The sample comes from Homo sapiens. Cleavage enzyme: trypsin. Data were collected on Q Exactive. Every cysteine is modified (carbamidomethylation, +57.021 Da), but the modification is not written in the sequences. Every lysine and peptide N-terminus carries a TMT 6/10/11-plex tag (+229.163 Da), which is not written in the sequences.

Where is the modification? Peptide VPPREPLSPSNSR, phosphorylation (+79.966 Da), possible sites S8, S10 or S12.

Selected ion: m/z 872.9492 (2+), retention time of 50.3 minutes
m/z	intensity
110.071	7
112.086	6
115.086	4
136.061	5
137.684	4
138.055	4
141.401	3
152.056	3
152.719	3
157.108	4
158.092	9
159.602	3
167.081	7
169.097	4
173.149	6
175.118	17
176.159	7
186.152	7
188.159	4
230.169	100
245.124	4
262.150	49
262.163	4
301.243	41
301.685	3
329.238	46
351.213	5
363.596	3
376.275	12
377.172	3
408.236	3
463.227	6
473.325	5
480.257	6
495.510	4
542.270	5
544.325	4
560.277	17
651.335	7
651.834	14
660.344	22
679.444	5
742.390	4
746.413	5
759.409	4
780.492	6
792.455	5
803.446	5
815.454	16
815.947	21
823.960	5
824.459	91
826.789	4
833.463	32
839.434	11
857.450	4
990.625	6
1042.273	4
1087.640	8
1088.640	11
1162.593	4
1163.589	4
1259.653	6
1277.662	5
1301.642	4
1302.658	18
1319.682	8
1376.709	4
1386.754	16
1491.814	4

y4 at 463.227 and y5 at 560.277 can be explained by S8 but not by S10. The modification must be on S8, not on S12, to fit y2 at 262.150, y4 at 463.227 and y5 at 560.277. It sits on S8: VPPREPLS(+79.97)PSNSR.

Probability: 99%
Fragment assignments: 112.086: Imm-R-NH3; 157.108: y1-H2O; 158.092: y1-NH3; 175.118: y1; 230.169: whole tag; 245.124: y2-NH3; 262.150: y2; 301.243: a1; 329.238: b1; 351.213: int(PPR); 463.227: y4; 480.257: int(PPRE); 542.270: y5-H2O; 544.325: b8-H3PO4^2; 560.277: y5; 679.444: b4; 823.960: p-H3PO4^2; 839.434: y8-H3PO4; 1087.640: b8-H3PO4